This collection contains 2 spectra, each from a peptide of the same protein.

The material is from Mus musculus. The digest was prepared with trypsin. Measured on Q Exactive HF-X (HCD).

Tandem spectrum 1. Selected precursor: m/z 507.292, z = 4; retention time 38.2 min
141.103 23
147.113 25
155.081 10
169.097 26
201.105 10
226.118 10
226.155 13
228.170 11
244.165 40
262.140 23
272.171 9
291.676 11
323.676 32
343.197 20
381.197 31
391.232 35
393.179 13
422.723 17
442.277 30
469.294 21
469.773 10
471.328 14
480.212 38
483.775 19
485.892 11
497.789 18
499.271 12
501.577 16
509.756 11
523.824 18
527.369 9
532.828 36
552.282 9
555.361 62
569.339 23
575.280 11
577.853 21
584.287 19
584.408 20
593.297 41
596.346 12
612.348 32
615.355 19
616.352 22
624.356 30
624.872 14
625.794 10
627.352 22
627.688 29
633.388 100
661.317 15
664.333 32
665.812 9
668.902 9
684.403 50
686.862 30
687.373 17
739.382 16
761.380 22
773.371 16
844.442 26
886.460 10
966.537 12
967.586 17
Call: RIATIVPRTEKPALSMDK (confident)
Peak labels: y1 at 147.113 | y2 at 262.140 | y7^2+ at 381.197 | y3 at 393.179 | b4 at 442.277 | y4 at 480.212 | a5 at 527.369 | b5 at 555.361 | b10^2+ at 569.339 | y5-H2O at 575.280 | y5 at 593.297 | int. PRTEK at 612.348 | b11-NH3^2+ at 624.872 | b17^3+ at 627.352 | b17^3+ M+1 at 627.688 | b11^2+ at 633.388 | y6 at 664.333 | y12^2+ at 686.862 | y7 at 761.380

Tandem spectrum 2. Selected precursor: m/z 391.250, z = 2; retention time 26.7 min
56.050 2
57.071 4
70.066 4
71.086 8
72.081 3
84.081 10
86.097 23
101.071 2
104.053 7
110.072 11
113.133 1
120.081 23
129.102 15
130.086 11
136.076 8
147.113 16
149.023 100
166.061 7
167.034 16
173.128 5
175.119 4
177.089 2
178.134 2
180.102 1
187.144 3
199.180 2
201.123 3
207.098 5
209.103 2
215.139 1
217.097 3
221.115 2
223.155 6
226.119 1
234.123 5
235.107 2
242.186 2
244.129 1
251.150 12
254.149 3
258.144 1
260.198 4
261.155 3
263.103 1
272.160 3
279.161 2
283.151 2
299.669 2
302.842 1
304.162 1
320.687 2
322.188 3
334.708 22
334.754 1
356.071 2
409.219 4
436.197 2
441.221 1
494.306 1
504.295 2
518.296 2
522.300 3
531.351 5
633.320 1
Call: LHASILK (confident)
Peak labels: imm. K-NH3 at 84.081 | imm. L/I at 86.097 | imm. H at 110.072 | y1-H2O at 129.102 | y1-NH3 at 130.086 | y1 at 147.113 | a2 at 223.155 | y2-H2O at 242.186 | b2 at 251.150 | int. ASI-H2O at 254.149 | y2 at 260.198 | int. ASI at 272.160 | b3 at 322.188 | y6^2+ at 334.708 | b4 at 409.219 | a5 at 494.306 | b5-H2O at 504.295 | b5 at 522.300 | y5 at 531.351

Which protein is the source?
Calcineurin-binding protein cabin-1 (Cabin1, G3X8Q1).